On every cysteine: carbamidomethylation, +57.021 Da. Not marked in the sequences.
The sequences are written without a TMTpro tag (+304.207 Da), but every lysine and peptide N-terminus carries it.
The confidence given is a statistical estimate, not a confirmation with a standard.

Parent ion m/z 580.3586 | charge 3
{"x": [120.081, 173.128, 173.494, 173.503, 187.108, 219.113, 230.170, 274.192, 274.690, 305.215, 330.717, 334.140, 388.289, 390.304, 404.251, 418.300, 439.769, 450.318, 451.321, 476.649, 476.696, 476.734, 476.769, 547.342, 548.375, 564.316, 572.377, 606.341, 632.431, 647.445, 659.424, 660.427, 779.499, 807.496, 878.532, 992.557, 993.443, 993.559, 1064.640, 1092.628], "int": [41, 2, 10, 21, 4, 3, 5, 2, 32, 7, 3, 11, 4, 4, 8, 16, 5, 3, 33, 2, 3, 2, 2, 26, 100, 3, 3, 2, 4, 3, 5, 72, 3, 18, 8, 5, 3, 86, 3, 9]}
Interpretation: IELFADVVPK
Posterior probability: 99%
Mods: only the fixed ones
Precursor mass error: +0.8 ppm
Matched intensity: 83%
Cleavages seen: 9 of 9
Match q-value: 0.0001
Neutral mass: 1738.054 Da
Residues whose order the peaks leave open: none
Fragment annotation: 451.321 y1, 548.375 y2, 274.690 y2++, 647.445 y3, 418.300 b1, 547.342 b2, 660.427 b3, 807.496 b4, 878.532 b5, 993.559 b6, 1092.628 b7, 390.304 a1, 632.431 a3, 779.499 a4, 1064.640 a7, 219.113 int FA, 334.140 int FAD, 120.081 immonium F, 305.215 intact tag

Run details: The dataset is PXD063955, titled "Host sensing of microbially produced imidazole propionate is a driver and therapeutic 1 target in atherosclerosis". The sample was prepared from Mus musculus. The proteins had been digested by trypsin. Setup: Orbitrap Fusion, HCD.